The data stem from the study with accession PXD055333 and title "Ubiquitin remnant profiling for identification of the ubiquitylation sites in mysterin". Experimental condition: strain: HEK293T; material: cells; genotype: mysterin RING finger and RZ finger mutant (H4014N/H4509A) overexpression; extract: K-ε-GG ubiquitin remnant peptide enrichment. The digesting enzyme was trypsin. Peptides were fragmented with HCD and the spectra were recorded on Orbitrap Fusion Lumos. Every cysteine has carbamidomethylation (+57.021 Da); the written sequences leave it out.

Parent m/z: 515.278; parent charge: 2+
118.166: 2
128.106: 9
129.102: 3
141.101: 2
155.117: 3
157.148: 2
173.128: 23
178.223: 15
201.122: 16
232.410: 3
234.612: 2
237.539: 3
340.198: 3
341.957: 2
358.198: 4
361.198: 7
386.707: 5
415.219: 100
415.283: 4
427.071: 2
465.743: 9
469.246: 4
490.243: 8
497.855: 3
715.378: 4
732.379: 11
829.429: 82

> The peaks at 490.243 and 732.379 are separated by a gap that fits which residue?
Between the peaks lies a gap of 242.136, matching lysine (K) with a diglycine remnant of ubiquitin, for which the residue mass is 242.138.

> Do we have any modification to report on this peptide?
Reportable modification: yes; a diglycine remnant of ubiquitin on K4.

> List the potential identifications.
VTPK(+114.04)EWR (0.99)

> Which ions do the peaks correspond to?
415.219 is y5²⁺ | 829.429 is y5 | 173.128 is a2 | 201.122 is b2 | 732.379 is y4 | 465.743 is y6²⁺ | 490.243 is y3 | 361.198 is y2 | 340.198 is internal PK(+114.04)